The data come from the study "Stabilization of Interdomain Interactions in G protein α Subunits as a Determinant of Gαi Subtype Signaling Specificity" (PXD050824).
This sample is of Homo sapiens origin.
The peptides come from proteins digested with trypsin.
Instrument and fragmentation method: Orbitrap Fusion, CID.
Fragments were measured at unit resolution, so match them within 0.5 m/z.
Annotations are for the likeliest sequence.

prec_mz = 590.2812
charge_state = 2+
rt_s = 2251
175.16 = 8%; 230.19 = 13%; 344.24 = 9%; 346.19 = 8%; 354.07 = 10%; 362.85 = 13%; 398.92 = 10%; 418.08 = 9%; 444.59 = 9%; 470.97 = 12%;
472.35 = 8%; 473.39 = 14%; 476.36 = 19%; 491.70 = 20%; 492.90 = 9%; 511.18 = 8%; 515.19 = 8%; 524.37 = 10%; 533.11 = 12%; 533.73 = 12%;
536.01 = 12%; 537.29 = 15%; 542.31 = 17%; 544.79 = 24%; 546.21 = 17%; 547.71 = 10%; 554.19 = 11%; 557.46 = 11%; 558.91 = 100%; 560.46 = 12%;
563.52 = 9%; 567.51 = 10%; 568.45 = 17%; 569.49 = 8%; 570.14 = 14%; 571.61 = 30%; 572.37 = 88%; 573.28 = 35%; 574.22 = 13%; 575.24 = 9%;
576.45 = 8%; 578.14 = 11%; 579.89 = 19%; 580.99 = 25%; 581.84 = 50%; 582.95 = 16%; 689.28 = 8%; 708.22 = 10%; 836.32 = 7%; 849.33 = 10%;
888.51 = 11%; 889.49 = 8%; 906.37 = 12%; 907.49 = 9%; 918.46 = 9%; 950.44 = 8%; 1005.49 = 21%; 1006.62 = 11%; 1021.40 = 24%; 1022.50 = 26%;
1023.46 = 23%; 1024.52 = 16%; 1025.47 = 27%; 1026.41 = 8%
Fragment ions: 1005.49 b7, 906.37 b6, 1006.62 b7 isotope, 849.33 b5, 708.22 y6, 344.24 b1, 907.49 b6 isotope, 511.18 b3-H2O, 472.35 b2, 175.16 y1, 689.28 b4, 836.32 y7
Putative peptide: [TMT6plex]-NQGC[Carbamidomethyl]C[Carbamidomethyl]GVR
ID confidence: almost certain
Not ruled out: n/a
PTMs: a TMT 6/10/11-plex tag on the N-terminus, carbamidomethylation on C4 and carbamidomethylation on C5; Monoisotopic mass: 1178.5488 Da; Backbone bonds with an ion: 6 of 7; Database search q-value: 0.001; Taxon: Homo sapiens; Neutral mass: 1178.548 Da; Stretches of unproven order: G3-C4